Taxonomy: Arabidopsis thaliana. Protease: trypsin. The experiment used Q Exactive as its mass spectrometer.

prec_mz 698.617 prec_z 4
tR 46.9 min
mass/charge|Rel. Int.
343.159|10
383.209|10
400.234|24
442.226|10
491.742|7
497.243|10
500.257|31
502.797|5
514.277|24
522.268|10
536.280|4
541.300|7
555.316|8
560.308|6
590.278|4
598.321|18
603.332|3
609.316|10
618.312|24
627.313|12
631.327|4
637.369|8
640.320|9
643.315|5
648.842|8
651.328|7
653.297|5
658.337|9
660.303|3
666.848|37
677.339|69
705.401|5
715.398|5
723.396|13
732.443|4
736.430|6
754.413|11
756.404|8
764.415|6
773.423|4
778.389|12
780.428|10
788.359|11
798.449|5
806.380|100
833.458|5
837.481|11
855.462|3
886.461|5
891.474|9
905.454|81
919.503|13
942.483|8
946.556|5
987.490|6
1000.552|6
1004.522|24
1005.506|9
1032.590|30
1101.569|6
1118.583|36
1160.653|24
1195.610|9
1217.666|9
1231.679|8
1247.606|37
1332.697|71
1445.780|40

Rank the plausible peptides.
DVLNILHNLQGDLVGADVVEYNPQR (almost certain)

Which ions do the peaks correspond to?
400.234: y3
514.277: y4
677.339: y5
806.380: y6
905.454: y7
1004.522: y8
1247.606: y11
442.226: b4
555.316: b5
919.503: b8
1032.590: b9
1160.653: b10
1217.666: b11
1332.697: b12
666.848: b12++
1445.780: b13
723.396: b13++
383.209: y3-NH3
497.243: y4-NH3
660.303: y5-NH3
987.490: y8-NH3
658.337: b12-NH3++
764.415: b14-NH3++